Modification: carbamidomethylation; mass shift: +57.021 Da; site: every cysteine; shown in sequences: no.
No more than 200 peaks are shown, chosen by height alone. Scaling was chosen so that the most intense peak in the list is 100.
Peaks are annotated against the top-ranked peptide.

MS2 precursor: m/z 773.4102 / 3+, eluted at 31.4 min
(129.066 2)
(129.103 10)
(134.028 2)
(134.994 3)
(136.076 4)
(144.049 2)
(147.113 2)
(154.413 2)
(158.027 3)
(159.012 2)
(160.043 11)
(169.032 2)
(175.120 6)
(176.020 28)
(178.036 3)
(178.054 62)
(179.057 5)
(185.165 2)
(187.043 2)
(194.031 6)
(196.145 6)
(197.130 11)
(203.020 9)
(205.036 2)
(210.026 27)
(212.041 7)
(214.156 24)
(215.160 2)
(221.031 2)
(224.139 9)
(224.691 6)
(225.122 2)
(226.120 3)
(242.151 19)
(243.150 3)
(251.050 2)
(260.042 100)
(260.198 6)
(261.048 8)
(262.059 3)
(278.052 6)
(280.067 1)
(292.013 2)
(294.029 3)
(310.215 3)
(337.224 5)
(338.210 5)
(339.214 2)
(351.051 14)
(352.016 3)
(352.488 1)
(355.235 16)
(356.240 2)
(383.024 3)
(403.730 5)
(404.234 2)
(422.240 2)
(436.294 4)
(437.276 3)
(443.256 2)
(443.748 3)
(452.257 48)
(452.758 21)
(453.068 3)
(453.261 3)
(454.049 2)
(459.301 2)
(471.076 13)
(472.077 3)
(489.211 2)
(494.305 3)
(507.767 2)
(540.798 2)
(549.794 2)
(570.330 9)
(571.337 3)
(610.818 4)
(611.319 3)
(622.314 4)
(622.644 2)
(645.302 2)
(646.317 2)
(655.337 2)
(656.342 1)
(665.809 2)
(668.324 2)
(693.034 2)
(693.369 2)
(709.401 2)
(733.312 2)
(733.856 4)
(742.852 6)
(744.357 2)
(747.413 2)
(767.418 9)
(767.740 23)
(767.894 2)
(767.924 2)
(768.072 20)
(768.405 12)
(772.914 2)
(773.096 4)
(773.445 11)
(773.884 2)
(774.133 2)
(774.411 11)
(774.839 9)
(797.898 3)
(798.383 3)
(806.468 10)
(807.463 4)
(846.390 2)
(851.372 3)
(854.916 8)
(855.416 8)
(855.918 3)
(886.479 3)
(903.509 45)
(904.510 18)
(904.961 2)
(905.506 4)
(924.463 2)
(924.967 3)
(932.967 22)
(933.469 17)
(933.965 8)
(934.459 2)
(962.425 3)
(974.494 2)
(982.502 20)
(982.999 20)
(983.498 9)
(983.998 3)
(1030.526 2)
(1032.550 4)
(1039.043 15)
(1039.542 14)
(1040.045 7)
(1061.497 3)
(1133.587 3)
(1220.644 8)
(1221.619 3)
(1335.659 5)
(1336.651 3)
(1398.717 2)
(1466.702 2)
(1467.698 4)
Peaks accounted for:
m/z 136.076: imm(Y)
m/z 175.120: y(1)
m/z 214.156: a(2)
m/z 215.160: a(2) 13C
m/z 224.139: b(2)-H2O
m/z 225.122: b(2)-NH3
m/z 242.151: b(2)
m/z 337.224: b(3)-H2O
m/z 338.210: b(3)-NH3
m/z 339.214: b(3)-NH3 13C
m/z 355.235: b(3)
m/z 356.240: b(3) 13C
m/z 403.730: y(6)^2+
m/z 404.234: y(6)^2+ 13C
m/z 436.294: b(4)-H2O
m/z 437.276: b(4)-NH3
m/z 443.256: y(7)-H2O^2+
m/z 443.748: y(7)-NH3^2+
m/z 452.257: y(7)^2+
m/z 452.758: y(7)^2+ 13C
m/z 453.261: y(7)^2+ 13C2
m/z 459.301: y(3)
m/z 489.211: int. NKMD
m/z 494.305: b(5)-NH3
m/z 507.767: y(8)-H2O^2+
m/z 540.798: b(10)-H2O^2+
m/z 610.818: y(10)^2+
m/z 611.319: y(10)^2+ 13C
m/z 655.337: y(17)^3+
m/z 693.034: y(18)^3+
m/z 693.369: y(18)^3+ 13C
m/z 709.401: y(5)
m/z 733.856: y(12)^2+
m/z 767.418: precursor-H2O^3+
m/z 767.740: precursor-NH3^3+
m/z 768.072: precursor-NH3^3+ 13C
m/z 768.405: precursor-NH3^3+ 13C2
m/z 797.898: y(13)^2+
m/z 854.916: y(14)^2+
m/z 855.416: y(14)^2+ 13C
m/z 855.918: y(14)^2+ 13C2
m/z 886.479: y(7)-NH3
m/z 903.509: y(7)
m/z 904.510: y(7) 13C
m/z 905.506: y(7) 13C2
m/z 924.463: y(16)-NH3^2+
m/z 924.967: y(16)-NH3^2+ 13C
m/z 932.967: y(16)^2+
m/z 933.469: y(16)^2+ 13C
m/z 933.965: y(16)^2+ 13C2
m/z 934.459: y(16)^2+ 13C3
m/z 982.502: y(17)^2+
m/z 982.999: y(17)^2+ 13C
m/z 983.498: y(17)^2+ 13C2
m/z 983.998: y(17)^2+ 13C3
m/z 1030.526: y(18)-NH3^2+
m/z 1032.550: y(8)
m/z 1039.043: y(18)^2+
m/z 1039.542: y(18)^2+ 13C
m/z 1040.045: y(18)^2+ 13C2
m/z 1133.587: y(9)
m/z 1335.659: y(11)
m/z 1336.651: y(11) 13C
m/z 1466.702: y(12)
m/z 1467.698: y(12) 13C
Candidates, best first:
  QLIVGVNKMDSTEPPYSQK[Dimethyl]R (85%)
  other (15%)
Modifications: dimethylation on K19
Chemical formula: C101H168N28O32S
Monoisotopic mass: 2317.2100 Da
Mass error: -0.5 ppm
Share of listed intensity explained: 50%
Neutral mass: 2317.209 Da

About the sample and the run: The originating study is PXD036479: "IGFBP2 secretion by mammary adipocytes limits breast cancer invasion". The biological material was derived from Homo sapiens. Conditions of this sample: material: conditioned medium; extract: GFP-trap immunoprecipitation after DTBP cross-linking. The proteins had been digested by trypsin. Which instrument and fragmentation? Q Exactive HF and HCD.